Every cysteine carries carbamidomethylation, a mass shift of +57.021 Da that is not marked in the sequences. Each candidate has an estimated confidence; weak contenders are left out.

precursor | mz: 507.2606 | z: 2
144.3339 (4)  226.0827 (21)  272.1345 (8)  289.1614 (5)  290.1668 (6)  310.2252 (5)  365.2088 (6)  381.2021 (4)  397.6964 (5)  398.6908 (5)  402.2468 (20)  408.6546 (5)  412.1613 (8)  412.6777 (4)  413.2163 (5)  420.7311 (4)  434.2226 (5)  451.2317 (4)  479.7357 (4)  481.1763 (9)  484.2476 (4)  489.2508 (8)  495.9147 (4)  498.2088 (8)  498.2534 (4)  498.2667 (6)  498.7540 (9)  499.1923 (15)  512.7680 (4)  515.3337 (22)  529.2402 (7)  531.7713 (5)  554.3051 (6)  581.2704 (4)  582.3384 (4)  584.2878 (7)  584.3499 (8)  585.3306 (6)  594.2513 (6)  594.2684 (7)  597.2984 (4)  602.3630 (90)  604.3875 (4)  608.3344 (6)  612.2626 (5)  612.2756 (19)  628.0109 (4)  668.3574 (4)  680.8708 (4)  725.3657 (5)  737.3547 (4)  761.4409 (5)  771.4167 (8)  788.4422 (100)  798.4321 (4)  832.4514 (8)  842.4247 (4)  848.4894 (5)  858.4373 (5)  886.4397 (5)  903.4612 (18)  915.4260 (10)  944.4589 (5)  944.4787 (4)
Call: QD[Dehydrated]WSILNR
Chance of being right: 65%
Measured neutral mass: 1012.507 Da
Peak assignments:
144.3339 (4)[?]  226.0827 (21)[b2]  272.1345 (8)[y2-NH3]  289.1614 (5)[y2]  290.1668 (6)[?]  310.2252 (5)[?]  365.2088 (6)[?]  381.2021 (4)[?]  397.6964 (5)[?]  398.6908 (5)[?]  402.2468 (20)[y3]  408.6546 (5)[?]  412.1613 (8)[b3]  412.6777 (4)[?]  413.2163 (5)[?]  420.7311 (4)[?]  434.2226 (5)[y7-H2O++]  451.2317 (4)[?]  479.7357 (4)[?]  481.1763 (9)[b4-H2O]  484.2476 (4)[?]  489.2508 (8)[?]  495.9147 (4)[?]  498.2088 (8)[?]  498.2534 (4)[parent-H2O++]  498.2667 (6)[?]  498.7540 (9)[parent-NH3++]  499.1923 (15)[b4]  512.7680 (4)[?]  515.3337 (22)[y4]  529.2402 (7)[?]  531.7713 (5)[?]  554.3051 (6)[?]  581.2704 (4)[?]  582.3384 (4)[?]  584.2878 (7)[a5]  584.3499 (8)[y5-H2O]  585.3306 (6)[y5-NH3]  594.2513 (6)[?]  594.2684 (7)[b5-H2O]  597.2984 (4)[?]  602.3630 (90)[y5]  604.3875 (4)[?]  608.3344 (6)[?]  612.2626 (5)[?]  612.2756 (19)[b5]  628.0109 (4)[?]  668.3574 (4)[?]  680.8708 (4)[?]  725.3657 (5)[b6]  737.3547 (4)[?]  761.4409 (5)[?]  771.4167 (8)[y6-NH3]  788.4422 (100)[y6]  798.4321 (4)[?]  832.4514 (8)[?]  842.4247 (4)[?]  848.4894 (5)[?]  858.4373 (5)[?]  886.4397 (5)[?]  903.4612 (18)[?]  915.4260 (10)[?]  944.4589 (5)[?]  944.4787 (4)[?]

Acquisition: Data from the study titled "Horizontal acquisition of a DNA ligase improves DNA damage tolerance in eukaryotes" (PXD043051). Organism(s): Adineta vaga. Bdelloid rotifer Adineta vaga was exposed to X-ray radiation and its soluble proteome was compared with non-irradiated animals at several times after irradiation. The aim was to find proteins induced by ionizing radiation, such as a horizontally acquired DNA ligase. Recorded for this sample: material: whole animal soluble protein extract. The digest was prepared with trypsin. Measured on timsTOF Pro.